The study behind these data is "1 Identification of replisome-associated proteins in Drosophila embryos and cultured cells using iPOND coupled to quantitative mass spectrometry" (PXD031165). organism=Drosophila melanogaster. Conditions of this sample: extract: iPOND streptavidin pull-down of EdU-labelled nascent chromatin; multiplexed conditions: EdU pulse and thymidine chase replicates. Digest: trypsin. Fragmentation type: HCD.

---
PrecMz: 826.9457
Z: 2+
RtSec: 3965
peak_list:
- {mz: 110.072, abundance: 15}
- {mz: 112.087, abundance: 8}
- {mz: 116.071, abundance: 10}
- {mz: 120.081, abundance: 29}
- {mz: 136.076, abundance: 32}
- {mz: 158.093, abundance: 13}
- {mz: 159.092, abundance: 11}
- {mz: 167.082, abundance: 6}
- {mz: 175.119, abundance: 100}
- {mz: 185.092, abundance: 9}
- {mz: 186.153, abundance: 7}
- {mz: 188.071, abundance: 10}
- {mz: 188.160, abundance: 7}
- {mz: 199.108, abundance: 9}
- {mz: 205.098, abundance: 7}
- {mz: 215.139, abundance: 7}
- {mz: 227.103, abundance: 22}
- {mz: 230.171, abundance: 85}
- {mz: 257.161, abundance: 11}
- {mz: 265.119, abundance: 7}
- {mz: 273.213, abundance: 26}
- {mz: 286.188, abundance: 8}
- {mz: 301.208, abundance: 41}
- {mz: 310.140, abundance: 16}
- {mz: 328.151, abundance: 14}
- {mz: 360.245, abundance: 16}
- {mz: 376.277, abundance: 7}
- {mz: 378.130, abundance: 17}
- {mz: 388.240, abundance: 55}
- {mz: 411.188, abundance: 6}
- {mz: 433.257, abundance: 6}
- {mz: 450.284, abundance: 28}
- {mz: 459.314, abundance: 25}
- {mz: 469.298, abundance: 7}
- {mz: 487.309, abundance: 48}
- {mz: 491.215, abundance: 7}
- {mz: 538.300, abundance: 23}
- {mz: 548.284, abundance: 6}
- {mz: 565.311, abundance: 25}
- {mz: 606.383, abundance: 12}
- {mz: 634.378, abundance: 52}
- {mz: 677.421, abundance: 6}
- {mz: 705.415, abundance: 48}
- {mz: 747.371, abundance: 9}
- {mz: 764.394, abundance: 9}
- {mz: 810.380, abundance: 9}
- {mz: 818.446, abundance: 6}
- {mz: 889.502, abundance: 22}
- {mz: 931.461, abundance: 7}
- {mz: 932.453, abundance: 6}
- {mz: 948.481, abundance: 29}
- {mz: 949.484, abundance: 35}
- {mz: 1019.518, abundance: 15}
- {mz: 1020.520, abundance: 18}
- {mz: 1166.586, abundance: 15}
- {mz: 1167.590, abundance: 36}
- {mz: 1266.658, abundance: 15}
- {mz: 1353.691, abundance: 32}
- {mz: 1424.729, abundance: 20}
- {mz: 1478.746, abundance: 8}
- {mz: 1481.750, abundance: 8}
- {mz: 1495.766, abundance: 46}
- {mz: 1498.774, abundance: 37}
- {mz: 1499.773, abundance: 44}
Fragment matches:
112.087 imm R-NH3
120.081 imm F
136.076 imm Y
158.093 y1-NH3
167.082 internal-PS-H2O
175.119 y1
185.092 internal-PS
199.108 internal-PE-CO
227.103 internal-PE
230.171 cleaved tag
257.161 y2-NH3
265.119 internal-TY
273.213 a1
301.208 b1
310.140 internal-PET-H2O
328.151 internal-PET
360.245 a2
388.240 b2
411.188 internal-PSPE
459.314 a3
469.298 b3-H2O
487.309 b3
491.215 internal-PETY
538.300 y4
606.383 a4
634.378 b4
677.421 a5
705.415 b5
747.371 y6-NH3
764.394 y6
889.502 b7
931.461 y8-NH3
948.481 y8
949.484 y8 iso1
1019.518 y9
1020.520 y9 iso1
1166.586 y10
Proposed sequence: [TMT6plex]-ASVFAPSPETYVR
Certainty: 99%
Modifications: a TMT 6/10/11-plex tag on the N-terminus; Calculated mass: 1651.8773 Da; Matched intensity: 67%; Backbone bonds with an ion: 8 of 12; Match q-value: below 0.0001; Source protein: RH59310p (spidey, Q9W3N1); Species: Drosophila melanogaster; Residues the ladder does not order: P6-S7, P8-E9, T10-V12